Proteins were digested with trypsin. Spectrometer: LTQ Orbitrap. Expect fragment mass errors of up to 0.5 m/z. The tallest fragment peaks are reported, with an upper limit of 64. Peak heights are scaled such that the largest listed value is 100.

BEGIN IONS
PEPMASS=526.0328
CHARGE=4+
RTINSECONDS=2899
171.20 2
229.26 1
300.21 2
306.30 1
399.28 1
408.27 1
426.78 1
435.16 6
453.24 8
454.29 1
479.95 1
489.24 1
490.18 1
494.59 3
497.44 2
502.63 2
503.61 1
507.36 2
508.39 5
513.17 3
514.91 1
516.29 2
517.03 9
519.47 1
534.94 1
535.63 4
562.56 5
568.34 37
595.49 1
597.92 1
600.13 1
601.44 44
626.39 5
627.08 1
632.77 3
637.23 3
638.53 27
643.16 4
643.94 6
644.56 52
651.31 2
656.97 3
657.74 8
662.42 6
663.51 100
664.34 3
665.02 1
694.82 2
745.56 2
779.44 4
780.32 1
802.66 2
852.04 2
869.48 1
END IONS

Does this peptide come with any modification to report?
Yes. Modification list: a heavy SILAC label on K15 and a heavy SILAC label on R19.

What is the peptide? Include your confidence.
1. LGEVVNTHGPVEPDK[+6.0201]DNIR[+6.0201] (very strong)

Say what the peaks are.
663.51 (y18+++), 644.56 (y17+++), 601.44 (y16+++), 568.34 (y15+++), 638.53 (y17-H2O+++), 626.39 (y11++), 852.04 (y15++), 745.56 (y13++), 171.20 (b2+), 300.21 (b3+), 802.66 (y14++)

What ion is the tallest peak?
The ion y18+++ gives the peak at m/z 663.51; it corresponds to the last 18 residues (GEVVNTHGPVEPDKDNIR), charge 3+.

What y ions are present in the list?
y11, y13, y14, y15, y16, y17 and y18.

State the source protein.
Glycylpeptide N-tetradecanoyltransferase 1 (Nmt1, O70310), residues 128 to 146.